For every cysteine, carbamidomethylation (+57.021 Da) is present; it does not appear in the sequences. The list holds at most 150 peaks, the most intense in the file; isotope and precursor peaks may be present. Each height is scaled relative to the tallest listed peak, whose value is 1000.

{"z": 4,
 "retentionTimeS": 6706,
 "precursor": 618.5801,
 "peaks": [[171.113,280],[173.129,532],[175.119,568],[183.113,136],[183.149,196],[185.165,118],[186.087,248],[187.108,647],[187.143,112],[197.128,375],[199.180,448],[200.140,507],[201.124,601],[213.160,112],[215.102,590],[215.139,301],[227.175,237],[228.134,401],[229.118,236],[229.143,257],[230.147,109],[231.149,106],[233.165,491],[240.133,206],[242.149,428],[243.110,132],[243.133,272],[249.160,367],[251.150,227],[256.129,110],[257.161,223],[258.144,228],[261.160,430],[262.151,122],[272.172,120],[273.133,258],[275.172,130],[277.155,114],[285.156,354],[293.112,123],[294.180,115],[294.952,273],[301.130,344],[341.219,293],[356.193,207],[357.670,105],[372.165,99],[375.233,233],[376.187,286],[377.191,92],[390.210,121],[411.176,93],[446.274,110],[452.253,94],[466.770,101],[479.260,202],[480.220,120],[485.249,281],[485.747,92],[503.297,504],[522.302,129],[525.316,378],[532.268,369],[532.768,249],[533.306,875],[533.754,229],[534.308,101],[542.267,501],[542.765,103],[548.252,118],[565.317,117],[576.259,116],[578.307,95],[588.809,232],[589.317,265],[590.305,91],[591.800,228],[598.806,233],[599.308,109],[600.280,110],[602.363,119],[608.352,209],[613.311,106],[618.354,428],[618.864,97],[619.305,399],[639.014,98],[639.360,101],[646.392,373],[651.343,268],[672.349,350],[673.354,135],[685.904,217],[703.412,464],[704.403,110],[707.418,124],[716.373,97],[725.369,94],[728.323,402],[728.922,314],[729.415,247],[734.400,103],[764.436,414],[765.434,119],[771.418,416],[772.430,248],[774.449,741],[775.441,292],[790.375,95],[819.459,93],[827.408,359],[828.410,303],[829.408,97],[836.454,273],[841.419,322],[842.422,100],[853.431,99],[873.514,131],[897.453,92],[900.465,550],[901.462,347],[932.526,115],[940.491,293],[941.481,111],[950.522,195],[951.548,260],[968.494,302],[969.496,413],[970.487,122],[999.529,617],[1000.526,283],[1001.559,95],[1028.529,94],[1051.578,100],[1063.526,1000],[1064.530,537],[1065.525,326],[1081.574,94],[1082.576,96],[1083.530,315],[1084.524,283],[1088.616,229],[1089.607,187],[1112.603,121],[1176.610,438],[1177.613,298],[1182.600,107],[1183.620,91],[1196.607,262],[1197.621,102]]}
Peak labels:
mz,ion
275.172,y2 +QK
525.316,y4 +HL
672.349,y5 +M[Oxidation]
771.418,y6 +V
900.465,y7 +E
1063.526,y8 +Y
532.268,y8++
1176.610,y9 +L
588.809,y9++
215.102,b2 +VD
827.408,b7
940.491,b8 +L
1182.600,b10 +QN
591.800,b10++
257.161,y2-H2O
608.352,y5-CH4SO
707.418,y6-CH4SO
999.529,y8-CH4SO
187.108,a2
258.144,a3
341.219,int NLL
356.193,int LQN
372.165,int AYH
485.249,int AYHL
532.768,y8++ 13C
673.354,y5 13C
828.410,b7 13C
829.408,b7 13C2
901.462,y7 13C
1000.526,y8-CH4SO 13C
1064.530,y8 13C
1065.525,y8 13C2
1177.613,y9 13C
Candidate: VDAYHLQLQNLLYEVM[Oxidation]HLQK (confident, 99%)
Theoretical neutral mass: 2470.2679 Da
Precursor mass error: +9.5 ppm
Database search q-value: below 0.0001
Organism: Homo sapiens
Measured neutral mass: 2470.291 Da

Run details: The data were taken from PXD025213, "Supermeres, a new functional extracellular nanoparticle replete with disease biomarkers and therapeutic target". The biological source of the sample is Homo sapiens. Proteolytic enzyme: trypsin. Mass spectrometer Q Exactive Plus, fragmentation HCD.